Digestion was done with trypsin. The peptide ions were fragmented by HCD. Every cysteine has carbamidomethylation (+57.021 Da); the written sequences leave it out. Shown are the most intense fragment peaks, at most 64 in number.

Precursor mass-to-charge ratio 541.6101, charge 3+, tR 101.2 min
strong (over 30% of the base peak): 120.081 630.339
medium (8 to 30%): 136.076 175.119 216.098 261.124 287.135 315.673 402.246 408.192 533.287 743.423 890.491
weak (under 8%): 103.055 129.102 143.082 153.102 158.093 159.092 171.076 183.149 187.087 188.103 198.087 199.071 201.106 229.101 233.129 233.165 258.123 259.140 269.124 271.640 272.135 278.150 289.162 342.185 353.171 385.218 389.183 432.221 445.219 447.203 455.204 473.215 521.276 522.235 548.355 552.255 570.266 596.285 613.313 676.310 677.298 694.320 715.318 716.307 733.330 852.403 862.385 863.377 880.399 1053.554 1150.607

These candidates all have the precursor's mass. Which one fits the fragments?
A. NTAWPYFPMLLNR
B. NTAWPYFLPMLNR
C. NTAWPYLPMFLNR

The answer is B.

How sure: 99%
Peak labels: Imm-F = 120.081; Imm-Y = 136.076; y1-NH3 = 158.093; Imm-W = 159.092; y1 = 175.119; a2 = 188.103; b2-H2O = 198.087; b2-NH3 = 199.071; PM-CO internal = 201.106; b2 = 216.098; PM internal = 229.101; PY-CO internal = 233.129; AW internal = 258.123; a3 = 259.140; PY internal = 261.124; b3-H2O = 269.124; y2-NH3 = 272.135; b3 = 287.135; y2 = 289.162; y5²⁺ = 315.673; LPM internal = 342.185; y3-NH3 = 385.218; y3 = 402.246; PYF internal = 408.192; a4 = 445.219; WPY internal = 447.203; b4-H2O = 455.204; b4 = 473.215; PYFL internal = 521.276; y4 = 533.287; b5-H2O = 552.255; b5 = 570.266; y5-NH3 = 613.313; y5 = 630.339; b6-H2O = 715.318; b6-NH3 = 716.307; b6 = 733.330; y6 = 743.423; a7 = 852.403; b7-H2O = 862.385; b7-NH3 = 863.377; b7 = 880.399; y7 = 890.491; y8 = 1053.554; y9 = 1150.607